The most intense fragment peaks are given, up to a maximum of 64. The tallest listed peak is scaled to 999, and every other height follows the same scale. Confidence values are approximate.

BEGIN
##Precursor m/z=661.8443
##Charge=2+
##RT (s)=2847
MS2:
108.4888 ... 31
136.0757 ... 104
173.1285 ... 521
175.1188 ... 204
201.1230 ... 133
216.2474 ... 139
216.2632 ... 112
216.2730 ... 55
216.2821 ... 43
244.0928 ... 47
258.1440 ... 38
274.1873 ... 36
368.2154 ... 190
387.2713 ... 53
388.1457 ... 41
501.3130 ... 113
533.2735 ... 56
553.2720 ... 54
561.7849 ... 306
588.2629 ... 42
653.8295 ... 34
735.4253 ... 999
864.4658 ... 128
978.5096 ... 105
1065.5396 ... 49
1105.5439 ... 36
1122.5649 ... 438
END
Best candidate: SLGSNEPHNLVR, 0.99
Molecular formula: C55H91N19O19
Monoisotopic mass: 1321.6739 Da
Mass error: +0.1 ppm
Intensity explained: 87%
Bonds covered: 9 of 11
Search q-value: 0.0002
From protein: Small ribosomal subunit protein uS5 (rpsE, B9L6L6)
Assignments: {"173.13": "a2", "175.12": "y1", "201.12": "b2", "244.09": "internal NE", "258.14": "b3", "274.19": "y2", "368.22": "y6²⁺", "387.27": "y3", "388.15": "internal GSNE", "501.31": "y4", "533.27": "y9²⁺", "553.27": "y10-NH3²⁺", "561.78": "y10²⁺", "588.26": "b6", "735.43": "y6", "864.47": "y7", "978.51": "y8", "1065.54": "y9", "1105.54": "y10-NH3", "1122.56": "y10"}

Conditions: The sample was taken from Nautilia sp. PV-1. Recorded for this sample: strain: PV-1; material: cells; genome: NZ_CP026530. The sample was digested using trypsin. Analysis was carried out on Q Exactive HF.